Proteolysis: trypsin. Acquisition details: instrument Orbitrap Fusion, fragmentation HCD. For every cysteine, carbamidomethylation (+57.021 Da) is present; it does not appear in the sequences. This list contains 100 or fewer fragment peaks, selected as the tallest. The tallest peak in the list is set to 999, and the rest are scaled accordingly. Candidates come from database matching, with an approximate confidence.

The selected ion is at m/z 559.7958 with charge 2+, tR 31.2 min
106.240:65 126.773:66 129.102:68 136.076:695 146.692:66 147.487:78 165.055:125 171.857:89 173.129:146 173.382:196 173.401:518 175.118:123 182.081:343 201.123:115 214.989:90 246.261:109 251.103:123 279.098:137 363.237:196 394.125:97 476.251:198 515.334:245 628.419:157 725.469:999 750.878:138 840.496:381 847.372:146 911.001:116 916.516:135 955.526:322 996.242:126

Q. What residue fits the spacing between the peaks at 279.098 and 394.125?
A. The residue matching the gap of 115.027 is aspartate (D), residue mass 115.027.

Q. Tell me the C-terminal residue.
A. R, that is, arginine.

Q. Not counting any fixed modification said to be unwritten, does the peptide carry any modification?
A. No modifications to list.

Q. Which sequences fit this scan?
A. YDDPIQIVR
P(correct): 99%

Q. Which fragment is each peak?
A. Y immonium at 136.076, y1 at 175.118, a2 at 251.103, b2 at 279.098, y6++ at 363.237, b3 at 394.125, y4 at 515.334, y5 at 628.419, y6 at 725.469, y7 at 840.496, y8 at 955.526

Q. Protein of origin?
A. alanine--glyoxylate transaminase (davT2, A0A0D8FY66), residues 21 to 29.